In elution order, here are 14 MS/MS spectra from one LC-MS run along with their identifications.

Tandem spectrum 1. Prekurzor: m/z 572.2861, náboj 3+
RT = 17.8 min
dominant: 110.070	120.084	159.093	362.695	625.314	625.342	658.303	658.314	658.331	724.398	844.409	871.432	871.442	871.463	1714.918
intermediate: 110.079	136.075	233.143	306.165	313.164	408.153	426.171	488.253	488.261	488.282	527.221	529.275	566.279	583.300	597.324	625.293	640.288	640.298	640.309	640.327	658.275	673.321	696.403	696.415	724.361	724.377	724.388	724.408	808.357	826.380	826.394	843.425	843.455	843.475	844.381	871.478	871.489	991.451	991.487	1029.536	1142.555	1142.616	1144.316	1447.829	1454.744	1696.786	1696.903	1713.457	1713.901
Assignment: SPFRHVFWGSGSHTL (fairly confident)
Ions assigned: 625.314 b5, 871.463 b7, 110.070 imm H, 658.314 y7, 159.093 imm W, 362.695 b6++, 640.309 y7-H2O, 991.451 y9, 843.455 a7, 313.164 b5++, 597.324 a5, 844.381 y8, 488.261 b4, 566.279 precursor-H2O+++, 724.388 b6, 826.380 y8-H2O, 529.275 b8++, 673.321 b12++

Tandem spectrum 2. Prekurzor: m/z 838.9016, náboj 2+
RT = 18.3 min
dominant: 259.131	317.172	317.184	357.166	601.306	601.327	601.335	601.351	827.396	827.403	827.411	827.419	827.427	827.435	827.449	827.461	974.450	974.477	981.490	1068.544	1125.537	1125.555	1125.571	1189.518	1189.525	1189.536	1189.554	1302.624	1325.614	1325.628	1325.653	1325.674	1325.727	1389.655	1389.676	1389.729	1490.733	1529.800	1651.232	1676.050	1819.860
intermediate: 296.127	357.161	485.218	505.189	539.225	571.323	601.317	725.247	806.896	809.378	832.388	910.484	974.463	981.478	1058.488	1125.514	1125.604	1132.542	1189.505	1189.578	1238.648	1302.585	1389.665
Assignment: WTSLGSAM(+15.99)PEPESLR (confident)
Ions assigned: 827.427 y7, 1325.674 y13-CH4SO, 1189.554 y11, 601.327 y5, 1302.624 y12, 1125.555 y11-CH4SO, 1490.733 y14, 1302.585 b12, 1238.648 y12-CH4SO, 1132.542 y10, 974.463 y8, 357.161 b3-H2O, 1389.665 y13

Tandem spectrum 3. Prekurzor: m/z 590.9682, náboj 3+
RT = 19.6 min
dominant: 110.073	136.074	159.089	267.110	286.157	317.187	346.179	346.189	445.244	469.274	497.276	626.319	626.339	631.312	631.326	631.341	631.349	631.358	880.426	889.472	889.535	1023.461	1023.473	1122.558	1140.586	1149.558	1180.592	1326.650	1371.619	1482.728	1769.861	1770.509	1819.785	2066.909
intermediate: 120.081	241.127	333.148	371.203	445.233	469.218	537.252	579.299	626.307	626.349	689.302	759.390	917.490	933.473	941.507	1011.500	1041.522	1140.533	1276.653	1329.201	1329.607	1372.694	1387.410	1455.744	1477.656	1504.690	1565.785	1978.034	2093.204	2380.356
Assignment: VLFHEPGSSSVWVGGRG (fairly confident)
Ions assigned: 631.326 y6, 445.244 y5, 346.179 y4, 1122.558 b11-H2O, 159.089 imm W, 1023.473 b10-H2O, 626.339 b5, 1326.650 b12, 1140.586 b11, 110.073 imm H, 497.276 b4, 1482.728 b14, 120.081 imm F

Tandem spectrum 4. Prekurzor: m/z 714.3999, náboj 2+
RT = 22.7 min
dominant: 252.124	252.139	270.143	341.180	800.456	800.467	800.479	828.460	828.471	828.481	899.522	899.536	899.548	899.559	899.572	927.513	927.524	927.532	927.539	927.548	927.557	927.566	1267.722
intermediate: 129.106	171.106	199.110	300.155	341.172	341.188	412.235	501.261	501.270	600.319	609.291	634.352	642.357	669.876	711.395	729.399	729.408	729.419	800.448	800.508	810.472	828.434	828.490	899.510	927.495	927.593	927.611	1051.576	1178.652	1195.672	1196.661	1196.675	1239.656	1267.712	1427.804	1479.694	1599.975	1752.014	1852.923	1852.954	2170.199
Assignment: ARPVAFSVVPTAAAA (fairly confident)
Ions assigned: 927.539 b9, 828.471 b8, 899.548 a9, 800.479 a8, 501.270 y6, 1178.652 b12-H2O, 1267.712 b13, 669.876 b14++, 634.352 b13++, 1427.804 precursor, 711.395 b7-H2O, 1196.675 b12, 729.408 b7

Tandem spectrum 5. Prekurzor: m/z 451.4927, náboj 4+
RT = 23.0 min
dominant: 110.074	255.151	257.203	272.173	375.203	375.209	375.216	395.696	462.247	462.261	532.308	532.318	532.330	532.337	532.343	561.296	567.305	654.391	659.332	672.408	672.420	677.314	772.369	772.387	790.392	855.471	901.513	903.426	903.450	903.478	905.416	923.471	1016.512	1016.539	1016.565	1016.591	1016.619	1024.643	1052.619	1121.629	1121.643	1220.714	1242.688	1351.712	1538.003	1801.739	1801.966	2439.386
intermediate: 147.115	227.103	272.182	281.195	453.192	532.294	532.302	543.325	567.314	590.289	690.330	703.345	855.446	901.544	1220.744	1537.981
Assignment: ISHDLHSLLPEVSPMK (confident)
Ions assigned: 1016.565 b9, 561.296 y5, 790.392 b7, 903.478 b8, 462.247 y4, 772.369 b7-H2O, 375.209 y3, 395.696 b7++, 110.074 imm H, 703.345 b6, 147.115 y1

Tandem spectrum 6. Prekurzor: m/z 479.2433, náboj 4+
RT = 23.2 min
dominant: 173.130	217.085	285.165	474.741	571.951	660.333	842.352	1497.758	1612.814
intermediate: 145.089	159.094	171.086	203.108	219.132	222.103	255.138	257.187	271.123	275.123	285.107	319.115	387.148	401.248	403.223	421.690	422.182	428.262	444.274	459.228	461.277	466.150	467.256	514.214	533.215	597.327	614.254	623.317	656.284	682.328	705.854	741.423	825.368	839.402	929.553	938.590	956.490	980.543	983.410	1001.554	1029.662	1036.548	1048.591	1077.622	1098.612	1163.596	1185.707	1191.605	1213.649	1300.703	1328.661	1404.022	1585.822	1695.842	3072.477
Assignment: SITDSTVRVIWAYHHE (fairly confident)
Ions assigned: 571.951 y14+++, 1497.758 y12, 173.130 a2, 842.352 y6, 1612.814 y13, 217.085 TD internal, 474.741 precursor-H2O++++, 656.284 y5, 1695.842 y14-H2O, 422.182 y3, 159.094 imm W, 421.690 y6++, 705.854 y11++

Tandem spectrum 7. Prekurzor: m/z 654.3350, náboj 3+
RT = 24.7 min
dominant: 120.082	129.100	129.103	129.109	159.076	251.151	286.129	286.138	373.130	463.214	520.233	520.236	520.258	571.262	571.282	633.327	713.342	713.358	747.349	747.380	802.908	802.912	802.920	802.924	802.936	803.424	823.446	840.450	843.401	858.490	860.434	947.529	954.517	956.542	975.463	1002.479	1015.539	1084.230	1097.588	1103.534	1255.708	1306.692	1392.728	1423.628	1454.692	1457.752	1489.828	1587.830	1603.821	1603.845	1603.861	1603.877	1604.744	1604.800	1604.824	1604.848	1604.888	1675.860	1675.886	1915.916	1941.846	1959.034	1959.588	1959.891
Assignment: GEVAPDAKSFVLNLGKDSN (confident)
Ions assigned: 1604.824 y15, 747.349 y7, 120.082 imm F, 1675.860 y16, 1587.830 y15-NH3, 286.138 b3, 1392.728 y13, 159.076 a2, 520.236 y5, 1002.479 b10, 463.214 y4, 802.920 y15++, 860.434 y8, 633.327 y6

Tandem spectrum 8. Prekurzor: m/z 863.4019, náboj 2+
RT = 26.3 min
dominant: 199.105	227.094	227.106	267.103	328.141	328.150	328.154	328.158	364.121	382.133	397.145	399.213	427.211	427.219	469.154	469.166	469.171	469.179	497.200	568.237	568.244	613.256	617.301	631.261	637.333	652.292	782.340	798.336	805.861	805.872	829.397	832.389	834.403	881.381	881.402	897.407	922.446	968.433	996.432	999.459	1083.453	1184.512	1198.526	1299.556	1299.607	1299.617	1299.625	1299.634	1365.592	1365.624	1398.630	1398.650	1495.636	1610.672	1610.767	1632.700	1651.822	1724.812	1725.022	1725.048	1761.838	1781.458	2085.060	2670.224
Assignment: TPEVTCVVVDVSHEDP (confident)
Ions assigned: 199.105 b2, 328.150 b3, 1398.650 y13, 427.219 b4, 829.397 b8, 798.336 y7, 1610.767 b15, 1299.607 y12, 897.407 y8, 1198.526 y11, 382.133 HED internal, 805.872 b15++, 613.256 b6-H2O, 497.200 y4, 469.166 SHED internal

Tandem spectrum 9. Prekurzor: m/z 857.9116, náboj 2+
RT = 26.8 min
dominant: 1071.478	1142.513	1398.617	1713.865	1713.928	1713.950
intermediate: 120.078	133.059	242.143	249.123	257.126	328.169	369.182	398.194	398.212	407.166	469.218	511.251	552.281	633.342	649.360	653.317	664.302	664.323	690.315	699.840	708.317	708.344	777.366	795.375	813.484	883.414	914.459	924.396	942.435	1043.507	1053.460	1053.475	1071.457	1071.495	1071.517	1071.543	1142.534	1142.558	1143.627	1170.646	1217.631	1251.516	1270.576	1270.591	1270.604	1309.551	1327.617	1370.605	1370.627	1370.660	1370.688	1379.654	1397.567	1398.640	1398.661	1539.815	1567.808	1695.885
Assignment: EFGRFASFEAQGALAN (confident)
Ions assigned: 1142.534 b10, 133.059 y1, 120.078 imm F, 1071.495 b9, 1398.640 b13, 1053.475 b9-H2O, 942.435 b8, 708.344 b6, 777.366 b7-H2O, 664.302 b12++, 795.375 b7, 249.123 a2, 1270.591 b11, 1327.617 b12

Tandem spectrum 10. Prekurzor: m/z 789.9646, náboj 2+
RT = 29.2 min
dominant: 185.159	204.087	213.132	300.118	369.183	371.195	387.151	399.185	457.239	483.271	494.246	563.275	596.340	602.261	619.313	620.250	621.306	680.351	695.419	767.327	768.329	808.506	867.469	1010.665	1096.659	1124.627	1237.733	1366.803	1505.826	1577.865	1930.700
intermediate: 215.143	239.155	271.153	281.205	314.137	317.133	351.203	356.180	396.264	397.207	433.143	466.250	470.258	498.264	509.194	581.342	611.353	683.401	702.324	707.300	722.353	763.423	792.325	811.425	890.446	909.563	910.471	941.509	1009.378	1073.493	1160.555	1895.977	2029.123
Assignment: VIELNTTIVLPPRN (confident)
Ions assigned: 483.271 y4, 1124.627 y10, 1237.733 y11, 808.506 y7, 695.419 y6, 596.340 y5, 867.469 b8-NH3, 1096.659 b10, 369.183 y3-NH3, 466.250 y4-NH3, 470.258 IELN internal, 271.153 y2-H2O, 909.563 y8

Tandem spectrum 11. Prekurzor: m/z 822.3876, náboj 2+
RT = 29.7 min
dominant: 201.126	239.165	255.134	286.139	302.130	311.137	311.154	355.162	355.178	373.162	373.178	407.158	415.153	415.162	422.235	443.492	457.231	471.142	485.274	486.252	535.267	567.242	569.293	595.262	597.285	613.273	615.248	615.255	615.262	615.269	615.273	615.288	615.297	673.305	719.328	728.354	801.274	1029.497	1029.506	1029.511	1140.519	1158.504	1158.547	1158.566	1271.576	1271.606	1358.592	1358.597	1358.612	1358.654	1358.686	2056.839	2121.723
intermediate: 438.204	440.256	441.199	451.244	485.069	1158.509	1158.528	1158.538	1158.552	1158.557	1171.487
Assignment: ADVSIEDSVISLSGDH (fairly confident)
Ions assigned: 615.273 y6, 373.178 b4, 1029.497 y10, 355.162 b4-H2O, 728.354 y7, 615.297 b6, 1029.511 b10, 486.252 b5, 1140.519 y11-H2O, 597.285 b6-H2O, 415.153 y4, 286.139 b3, 1358.654 y13, 1271.606 y12, 1158.528 y11

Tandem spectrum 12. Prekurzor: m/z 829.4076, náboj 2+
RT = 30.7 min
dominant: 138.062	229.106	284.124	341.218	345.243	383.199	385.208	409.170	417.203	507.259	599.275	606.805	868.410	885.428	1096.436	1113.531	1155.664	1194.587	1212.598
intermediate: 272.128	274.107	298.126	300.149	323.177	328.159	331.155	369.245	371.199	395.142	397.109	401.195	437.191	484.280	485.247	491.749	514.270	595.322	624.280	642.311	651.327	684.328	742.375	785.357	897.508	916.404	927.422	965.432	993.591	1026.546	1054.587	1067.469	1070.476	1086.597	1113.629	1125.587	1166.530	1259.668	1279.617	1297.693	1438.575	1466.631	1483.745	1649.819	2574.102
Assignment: VGVDLNTGEPMVAAEVG (fairly confident)
Ions assigned: 1113.531 b11, 885.428 b9, 1212.598 b12, 868.410 b9-NH3, 385.208 GVDL internal, 284.124 GEP internal, 1194.587 b12-H2O, 371.199 b4, 484.280 b5, 272.128 GVD internal

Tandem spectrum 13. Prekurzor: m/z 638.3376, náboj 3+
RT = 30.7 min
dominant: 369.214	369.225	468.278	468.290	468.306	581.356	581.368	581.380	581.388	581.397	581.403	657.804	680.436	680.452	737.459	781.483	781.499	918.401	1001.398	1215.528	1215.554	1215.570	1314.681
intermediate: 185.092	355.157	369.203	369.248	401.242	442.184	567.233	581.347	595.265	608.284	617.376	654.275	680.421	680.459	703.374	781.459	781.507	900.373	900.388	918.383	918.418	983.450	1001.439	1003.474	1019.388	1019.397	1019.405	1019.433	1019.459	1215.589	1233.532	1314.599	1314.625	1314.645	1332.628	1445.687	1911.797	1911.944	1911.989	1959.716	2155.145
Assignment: DPPQESYTTITVLVPPR (confident)
Ions assigned: 468.290 y4, 581.380 y5, 369.225 y3, 781.499 y7, 1215.554 b11-H2O, 680.452 y6, 1314.625 b12-H2O, 1445.687 b13, 1332.628 b12, 185.092 a2, 1001.439 b9-H2O, 918.383 b8, 900.373 b8-H2O, 567.233 b5, 654.275 b6, 1019.433 b9

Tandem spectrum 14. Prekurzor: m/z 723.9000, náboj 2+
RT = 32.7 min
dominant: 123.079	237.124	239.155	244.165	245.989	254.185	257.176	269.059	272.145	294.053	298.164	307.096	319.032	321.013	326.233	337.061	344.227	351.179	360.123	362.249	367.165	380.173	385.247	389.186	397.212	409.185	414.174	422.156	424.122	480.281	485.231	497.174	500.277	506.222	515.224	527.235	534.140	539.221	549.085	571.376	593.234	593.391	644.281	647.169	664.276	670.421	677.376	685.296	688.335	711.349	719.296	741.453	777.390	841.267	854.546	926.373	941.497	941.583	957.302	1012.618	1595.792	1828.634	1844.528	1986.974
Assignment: (-17.03)-QPPEASIAVVSIPR (fairly confident)
Ions assigned: 741.453 y7, 854.546 y8, 670.421 y6, 1012.618 y10, 941.583 y9, 777.390 b8, 688.335 b7-H2O, 506.222 b5

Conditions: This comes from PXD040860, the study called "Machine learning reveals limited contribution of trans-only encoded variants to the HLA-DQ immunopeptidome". Species: Homo sapiens. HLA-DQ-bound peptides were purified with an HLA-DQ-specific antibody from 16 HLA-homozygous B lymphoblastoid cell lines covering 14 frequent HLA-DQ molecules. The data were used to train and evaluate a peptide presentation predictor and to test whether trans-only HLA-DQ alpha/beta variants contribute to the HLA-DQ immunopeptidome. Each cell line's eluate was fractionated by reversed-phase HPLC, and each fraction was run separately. The sample: run type: fraction series; strain: IHW09052; material: HLA-homozygous B lymphoblastoid cells; medium: RPMI with 15% fetal bovine serum and sodium pyruvate; extract: HLA-DQ-bound peptides (SPVL3 antibody affinity eluate); fraction: RP-HPLC fraction 22. These are peptides measured without any protease digest. Instrument of acquisition: TripleTOF 5600.